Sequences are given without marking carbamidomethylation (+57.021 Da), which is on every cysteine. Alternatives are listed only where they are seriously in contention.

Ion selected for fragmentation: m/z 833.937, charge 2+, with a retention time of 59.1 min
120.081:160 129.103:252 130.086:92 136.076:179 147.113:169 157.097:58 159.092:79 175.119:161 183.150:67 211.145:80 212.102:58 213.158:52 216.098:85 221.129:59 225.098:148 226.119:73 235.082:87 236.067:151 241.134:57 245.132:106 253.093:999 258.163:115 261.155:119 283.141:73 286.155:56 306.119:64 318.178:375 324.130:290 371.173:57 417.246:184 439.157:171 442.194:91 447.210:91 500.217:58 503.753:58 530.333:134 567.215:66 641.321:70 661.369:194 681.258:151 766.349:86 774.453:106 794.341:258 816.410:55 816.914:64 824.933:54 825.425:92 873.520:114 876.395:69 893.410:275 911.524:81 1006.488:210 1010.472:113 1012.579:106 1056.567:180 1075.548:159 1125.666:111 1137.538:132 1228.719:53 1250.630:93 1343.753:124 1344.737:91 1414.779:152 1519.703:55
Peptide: DHADQNIVIMLVGNK - 0.99
Chemical formula: C71H119N21O23S; Cleavages seen: 13 of 14; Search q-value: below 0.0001
Fragment assignments:
y1 147.113
y2 261.155
y3 318.178
y4 417.246
y5 530.333
y6 661.369
y7 774.453
y8 873.520
y11 1228.719
y12 1343.753
y13 1414.779
b2 253.093
b3 324.130
b4 439.157
b5 567.215
b6 681.258
b7 794.341
b8 893.410
b8(2+) 447.210
b9 1006.488
b9(2+) 503.753
b10 1137.538
b11 1250.630
y1-H2O 129.103
y1-NH3 130.086
b2-H2O 235.082
b3-H2O 306.119
b8-NH3 876.395
a2 225.098
a7 766.349
parent-H2O(2+) 824.933
parent-NH3(2+) 825.425
int. VG 157.097
int. IV 213.158
int. IM 245.132

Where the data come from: Peptides were generated by digestion with trypsin. The fragments were produced by HCD.